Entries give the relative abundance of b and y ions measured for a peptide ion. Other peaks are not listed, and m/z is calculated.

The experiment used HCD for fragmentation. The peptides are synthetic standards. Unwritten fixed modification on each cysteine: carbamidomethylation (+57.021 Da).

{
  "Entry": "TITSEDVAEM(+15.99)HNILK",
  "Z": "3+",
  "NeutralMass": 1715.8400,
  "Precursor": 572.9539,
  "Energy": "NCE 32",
  "MZ": [147.113, 187.144, 215.139, 260.197, 486.253, 487.324, 535.787, 624.383, 657.822, 701.338, 751.861, 771.418, 900.461, 971.498, 1185.593],
  "y": [0.17, 1.00, 0.20, 0.09, 0.02, 0.03, 0.03, 0.03, 0.02, 0.09, 0.15, 0.06, 0.07, 0.15, 0.03],
  "ann": ["y1", "y3++", "b2", "y2", "y8++", "y4", "y9++", "y5", "y11++", "y12++", "y13++", "y6", "y7", "y8", "y10"]
}

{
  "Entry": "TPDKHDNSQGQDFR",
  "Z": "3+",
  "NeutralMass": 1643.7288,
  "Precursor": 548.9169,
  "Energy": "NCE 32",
  "MZ": [175.119, 199.108, 283.140, 322.187, 347.661, 404.683, 437.214, 448.199, 512.228, 540.739, 565.273, 602.260, 622.294, 662.282, 666.308, 723.821, 750.353, 772.348, 837.385, 951.428],
  "y": [0.15, 0.07, 0.06, 1.00, 0.09, 0.10, 0.16, 0.12, 0.09, 0.22, 0.14, 0.21, 0.74, 0.18, 0.22, 0.22, 0.22, 0.32, 0.12, 0.08],
  "ann": ["y1", "b2", "y4++", "y2", "b6++", "b7++", "y3", "b8++", "b9++", "b10++", "y4", "y10++", "y5", "b12++", "y11++", "y12++", "y6", "y13++", "y7", "y8"]
}

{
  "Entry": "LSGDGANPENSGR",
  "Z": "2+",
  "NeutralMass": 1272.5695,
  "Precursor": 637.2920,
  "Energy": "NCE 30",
  "MZ": [175.119, 201.123, 319.172, 330.159, 373.172, 433.215, 537.234, 615.273, 659.311, 773.354, 844.391, 901.412, 1073.461, 1160.493],
  "y": [0.06, 0.17, 0.06, 0.05, 0.06, 0.06, 0.06, 0.16, 1.00, 0.46, 0.12, 0.25, 0.20, 0.14],
  "ann": ["y1", "b2", "y3", "y6++", "b4", "y4", "y11++", "b7", "y6", "y7", "y8", "y9", "y11", "y12"]
}

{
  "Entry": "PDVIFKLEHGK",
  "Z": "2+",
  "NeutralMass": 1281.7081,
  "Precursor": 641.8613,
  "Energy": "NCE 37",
  "MZ": [147.113, 204.134, 213.087, 312.155, 341.193, 425.239, 470.236, 583.320, 711.415, 858.483, 971.567],
  "y": [0.43, 0.34, 1.00, 0.60, 0.31, 0.06, 0.09, 0.13, 0.11, 0.13, 0.05],
  "ann": ["y1", "y2", "b2", "b3", "y3", "b4", "y4", "y5", "y6", "y7", "y8"]
}

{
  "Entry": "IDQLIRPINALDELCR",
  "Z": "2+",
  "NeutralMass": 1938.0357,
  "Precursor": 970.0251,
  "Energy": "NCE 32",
  "MZ": [175.119, 229.118, 335.150, 357.177, 448.234, 470.261, 567.835, 577.276, 583.345, 600.806, 678.856, 681.891, 692.303, 735.398, 739.446, 746.412, 791.940, 805.387, 855.970, 876.424, 990.467, 1063.626, 1103.551, 1134.663, 1200.604, 1247.747, 1362.774, 1491.817, 1604.901, 1764.931],
  "y": [0.15, 0.03, 0.02, 0.17, 0.12, 0.09, 0.01, 0.46, 0.02, 0.01, 0.02, 0.01, 0.02, 0.01, 0.09, 0.01, 0.01, 0.01, 1.00, 0.02, 0.03, 0.02, 0.01, 0.06, 0.22, 0.02, 0.22, 0.06, 0.03, 0.02],
  "ann": ["y1", "b2", "y2", "b3", "y3", "b4", "b10++", "y4", "b5", "y10++", "y11++", "b12++", "y5", "y12++", "b6", "b13++", "y13++", "y6", "y14++", "y7", "y8", "b9", "y9", "b10", "y10", "b11", "b12", "b13", "b14", "b15"]
}

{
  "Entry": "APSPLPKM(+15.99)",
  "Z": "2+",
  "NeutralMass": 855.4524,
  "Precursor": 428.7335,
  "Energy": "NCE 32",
  "MZ": [166.053, 169.097, 256.129, 294.148, 301.173, 344.689, 353.182, 391.201, 393.215, 466.266, 504.285, 601.338, 688.370, 785.423],
  "y": [0.11, 0.24, 0.08, 0.07, 0.17, 0.03, 0.01, 1.00, 0.08, 0.01, 0.12, 0.34, 0.21, 0.02],
  "ann": ["y1", "b2", "b3", "y2", "y5++", "y6++", "b4", "y3", "y7++", "b5", "y4", "y5", "y6", "y7"]
}